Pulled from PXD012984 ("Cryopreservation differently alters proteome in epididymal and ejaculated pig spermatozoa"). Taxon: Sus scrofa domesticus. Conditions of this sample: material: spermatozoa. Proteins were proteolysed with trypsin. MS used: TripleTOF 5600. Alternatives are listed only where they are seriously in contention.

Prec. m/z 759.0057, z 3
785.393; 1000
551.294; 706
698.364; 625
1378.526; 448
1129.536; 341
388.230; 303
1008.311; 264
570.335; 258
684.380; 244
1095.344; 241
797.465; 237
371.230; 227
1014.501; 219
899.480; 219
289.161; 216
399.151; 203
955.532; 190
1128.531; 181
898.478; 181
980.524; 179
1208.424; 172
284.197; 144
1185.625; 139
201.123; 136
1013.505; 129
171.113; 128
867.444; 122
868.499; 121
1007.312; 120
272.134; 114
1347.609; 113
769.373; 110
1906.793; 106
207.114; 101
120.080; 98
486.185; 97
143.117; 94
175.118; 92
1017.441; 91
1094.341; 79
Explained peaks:
175.12  y1
289.16  y2
388.23  y3
551.29  y4
698.36  y5
785.39  y6
898.48  y7
1013.51  y8
1128.53  y9
171.11  b2
284.20  b3
371.23  b4
769.37  b8
272.13  y2-NH3
143.12  a2
201.12  IS internal
399.15  PDGE internal
120.08  immonium F
First choice: AVISPDGEC(+57.02)SMDDLSFYVNR
Match probability: 99%
Molecular formula: C96H147N25O35S2
Calculated mass: 2273.9933 Da
Mass error: +0.9 ppm
Protein match: A-kinase anchoring protein 4 (AKAP4, A0A286ZWH7)
Residues: 210-229
Protein's organism: Sus scrofa
Observed mass: 2273.995 Da